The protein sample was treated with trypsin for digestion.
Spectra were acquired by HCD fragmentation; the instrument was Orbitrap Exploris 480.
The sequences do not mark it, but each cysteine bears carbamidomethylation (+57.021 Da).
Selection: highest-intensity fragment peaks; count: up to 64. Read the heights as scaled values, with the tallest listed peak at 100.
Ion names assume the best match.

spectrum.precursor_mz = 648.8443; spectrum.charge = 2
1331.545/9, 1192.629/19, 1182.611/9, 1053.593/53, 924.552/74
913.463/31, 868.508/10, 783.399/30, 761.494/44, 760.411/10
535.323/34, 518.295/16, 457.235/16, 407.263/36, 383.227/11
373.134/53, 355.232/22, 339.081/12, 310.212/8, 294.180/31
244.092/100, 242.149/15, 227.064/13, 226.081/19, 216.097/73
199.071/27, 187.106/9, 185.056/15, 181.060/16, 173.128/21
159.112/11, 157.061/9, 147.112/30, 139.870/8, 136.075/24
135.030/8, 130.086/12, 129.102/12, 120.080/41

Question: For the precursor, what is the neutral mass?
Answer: Take the m/z, subtract 1.00728, multiply what remains by 2, and you get 1295.674 Da.

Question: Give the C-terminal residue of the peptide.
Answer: K = lysine.

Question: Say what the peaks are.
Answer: 244.092 is b2 | 924.552 is y7 | 216.097 is a2 | 1053.593 is y8 | 373.134 is b3 | 761.494 is y6 | 120.080 is F immonium | 407.263 is y3 | 535.323 is y4 | 294.180 is y2 | 147.112 is y1 | 136.075 is Y immonium | 355.232 is internal-LLQ | 226.081 is b2-H2O | 518.295 is y4-NH3 | 242.149 is internal-LQ | 227.064 is b2-NH3 | 130.086 is y1-NH3 | 129.102 is y1-H2O

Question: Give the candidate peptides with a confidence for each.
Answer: NEEYLLQIFK (0.99)

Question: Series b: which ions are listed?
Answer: b2 and b3.

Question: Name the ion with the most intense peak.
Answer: What appears at m/z 244.092 is b2, namely the first 2 residues (NE), charge 1+.

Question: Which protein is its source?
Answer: Uncharacterized protein ZK1098.3 (ZK1098.3, P34603), residues 147 to 156.